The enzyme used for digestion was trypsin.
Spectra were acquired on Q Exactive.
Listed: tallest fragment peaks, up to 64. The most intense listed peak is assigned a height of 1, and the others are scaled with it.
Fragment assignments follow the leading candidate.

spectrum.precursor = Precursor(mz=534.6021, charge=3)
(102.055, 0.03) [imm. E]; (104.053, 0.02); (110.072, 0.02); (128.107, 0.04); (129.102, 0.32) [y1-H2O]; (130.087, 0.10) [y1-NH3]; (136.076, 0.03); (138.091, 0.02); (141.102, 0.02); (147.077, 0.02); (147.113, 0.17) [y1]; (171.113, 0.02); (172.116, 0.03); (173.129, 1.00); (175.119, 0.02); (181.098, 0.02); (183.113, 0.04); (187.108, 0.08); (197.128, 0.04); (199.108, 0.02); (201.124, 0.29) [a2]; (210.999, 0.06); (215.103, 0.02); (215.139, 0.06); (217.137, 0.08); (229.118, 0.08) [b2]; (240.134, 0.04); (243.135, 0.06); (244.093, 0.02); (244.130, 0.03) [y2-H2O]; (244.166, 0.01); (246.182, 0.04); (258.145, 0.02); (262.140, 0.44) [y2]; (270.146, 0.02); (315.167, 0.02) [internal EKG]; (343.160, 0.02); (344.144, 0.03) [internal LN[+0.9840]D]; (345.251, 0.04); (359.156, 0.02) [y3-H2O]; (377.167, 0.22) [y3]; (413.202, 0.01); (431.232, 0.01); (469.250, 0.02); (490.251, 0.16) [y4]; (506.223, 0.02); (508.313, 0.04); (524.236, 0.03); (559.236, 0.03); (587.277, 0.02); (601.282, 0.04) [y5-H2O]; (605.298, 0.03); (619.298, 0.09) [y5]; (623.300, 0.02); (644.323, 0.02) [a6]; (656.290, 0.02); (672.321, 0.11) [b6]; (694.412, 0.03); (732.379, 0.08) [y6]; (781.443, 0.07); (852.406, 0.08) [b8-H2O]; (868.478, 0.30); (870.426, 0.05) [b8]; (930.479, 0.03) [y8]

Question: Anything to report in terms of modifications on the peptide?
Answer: Yes. To be listed: deamidation on N12.

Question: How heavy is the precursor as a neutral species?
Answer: By the relation M = (m/z − 1.00728) × 3, M is 1600.784 Da.

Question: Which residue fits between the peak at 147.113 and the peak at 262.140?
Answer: Observed difference: 115.027. Matching residue: aspartate (D). Residue mass: 115.027.

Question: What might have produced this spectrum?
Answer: LDEKGEPTLELN[+0.9840]DK
Estimated probability: 99%

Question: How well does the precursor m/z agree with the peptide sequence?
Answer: Using the theoretical m/z of 534.6017, one obtains an error of +0.8 ppm.

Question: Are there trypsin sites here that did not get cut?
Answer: 1; cleavage was missed after K4.

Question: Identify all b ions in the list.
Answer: b2, b6 and b8.

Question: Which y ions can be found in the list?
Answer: y1, y2, y3, y4, y5, y6 and y8.